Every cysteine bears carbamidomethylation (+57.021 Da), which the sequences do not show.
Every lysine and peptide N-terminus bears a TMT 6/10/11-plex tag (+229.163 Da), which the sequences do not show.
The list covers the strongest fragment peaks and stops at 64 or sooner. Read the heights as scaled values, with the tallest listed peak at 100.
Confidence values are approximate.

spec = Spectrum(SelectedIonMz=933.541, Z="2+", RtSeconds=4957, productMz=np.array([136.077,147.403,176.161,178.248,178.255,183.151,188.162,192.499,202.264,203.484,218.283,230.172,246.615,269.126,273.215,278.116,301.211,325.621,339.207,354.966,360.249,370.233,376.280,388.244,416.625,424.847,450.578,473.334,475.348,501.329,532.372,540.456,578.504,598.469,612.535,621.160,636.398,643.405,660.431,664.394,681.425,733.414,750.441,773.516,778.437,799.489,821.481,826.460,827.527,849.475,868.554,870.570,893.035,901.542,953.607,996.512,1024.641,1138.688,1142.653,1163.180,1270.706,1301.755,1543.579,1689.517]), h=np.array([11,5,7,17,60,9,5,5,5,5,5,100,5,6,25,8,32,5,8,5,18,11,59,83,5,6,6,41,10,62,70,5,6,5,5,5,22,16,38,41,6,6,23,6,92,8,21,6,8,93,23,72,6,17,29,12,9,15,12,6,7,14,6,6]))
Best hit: ASIYNAM(+15.99)PIQGVK
How sure: 99%
Not ruled out: n/a
Modified residues: oxidation on M7; Elemental formula: C78[13C]8H142N18[15N]2O23S; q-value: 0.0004; Protein: Phosphoserine aminotransferase (serC, B8FWT2); Location: 334-346; Organism: Desulfitobacterium hafniense; Measured neutral mass: 1865.067 Da; Residues the ladder does not order: none
Ions assigned: y1 = 376.280, y2 = 475.348, y3 = 532.372, y4 = 660.431, y5 = 773.516, y6 = 870.570, b1 = 301.211, b2 = 388.244, b3 = 501.329, b4 = 664.394, b5 = 778.437, b6 = 849.475, b7 = 996.512, y4-NH3 = 643.405, y7-CH4SO = 953.607, y8-CH4SO = 1024.641, y9-CH4SO = 1138.688, y10-CH4SO = 1301.755, b2-H2O = 370.233, b9-CH4SO = 1142.653, b10-CH4SO = 1270.706, a1 = 273.215, a2 = 360.249, a3 = 473.334, a4 = 636.398, a5 = 750.441, a6 = 821.481, precursor-CH4SO++ = 901.542, internal-YN = 278.116, internal-PIQ = 339.207, immonium Y = 136.077, cleaved tag = 230.172

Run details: Sample origin: Desulfitobacterium hafniense DCB-2. Recorded for this sample: strain: DCB-2; material: cells; extract: OFF-Gel peptide fraction; fraction: 12. Digestion: trypsin. Fragmentation: HCD; instrument: Orbitrap Fusion Lumos.